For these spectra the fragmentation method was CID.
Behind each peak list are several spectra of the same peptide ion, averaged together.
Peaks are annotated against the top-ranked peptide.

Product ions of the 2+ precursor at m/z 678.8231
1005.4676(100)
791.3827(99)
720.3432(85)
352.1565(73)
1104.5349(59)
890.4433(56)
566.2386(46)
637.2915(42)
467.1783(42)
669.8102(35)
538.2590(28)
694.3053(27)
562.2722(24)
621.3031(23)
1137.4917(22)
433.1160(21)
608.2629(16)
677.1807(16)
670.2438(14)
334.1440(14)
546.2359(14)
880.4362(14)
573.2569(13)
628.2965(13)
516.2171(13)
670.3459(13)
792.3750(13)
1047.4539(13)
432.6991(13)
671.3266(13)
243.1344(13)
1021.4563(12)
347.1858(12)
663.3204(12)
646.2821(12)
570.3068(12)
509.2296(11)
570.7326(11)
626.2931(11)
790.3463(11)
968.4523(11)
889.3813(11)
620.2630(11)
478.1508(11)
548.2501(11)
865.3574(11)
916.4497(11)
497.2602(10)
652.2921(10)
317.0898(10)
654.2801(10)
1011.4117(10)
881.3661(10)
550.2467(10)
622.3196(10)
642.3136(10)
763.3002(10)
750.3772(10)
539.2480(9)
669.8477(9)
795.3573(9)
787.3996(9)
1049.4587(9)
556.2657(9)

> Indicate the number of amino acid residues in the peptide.
13 residues.

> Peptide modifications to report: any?
No modifications to list.

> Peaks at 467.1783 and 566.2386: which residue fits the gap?
The peaks are 99.0603 apart, matching valine (V) with residue mass 99.0684.

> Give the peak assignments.
347.1858  y3 +EAK
562.2722  y5 +SQ
663.3204  y6 +T
720.3432  y7 +G
791.3827  y8 +A
890.4433  y9 +V
1005.4676  y10 +D
1104.5349  y11 +V
621.3031  y12++ +H
352.1565  b3 +DHV
467.1783  b4 +D
566.2386  b5 +V
637.2915  b6 +A
694.3053  b7 +G
795.3573  b8 +T
646.2821  y6-NH3
334.1440  b3-H2O
548.2501  b5-H2O
432.6991  b9-H2O++
538.2590  a5
669.8102  parent-H2O++
792.3750  y8 M+1

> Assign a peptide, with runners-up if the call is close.
DHVDVAGTSQEAK
Estimated probability: 0.99
Next best: nothing close

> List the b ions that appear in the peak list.
b3, b4, b5, b6, b7 and b8.

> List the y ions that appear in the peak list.
y3, y5, y6, y7, y8, y9, y10, y11 and y12.

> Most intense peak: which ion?
The ion observed at m/z 1005.4676 is y10. It represents the last 10 residues (DVAGTSQEAK), charge 1+.

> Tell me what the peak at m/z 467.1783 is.
The annotation at m/z 467.1783 is b4, which stands for the first 4 residues (DHVD), charge 1+.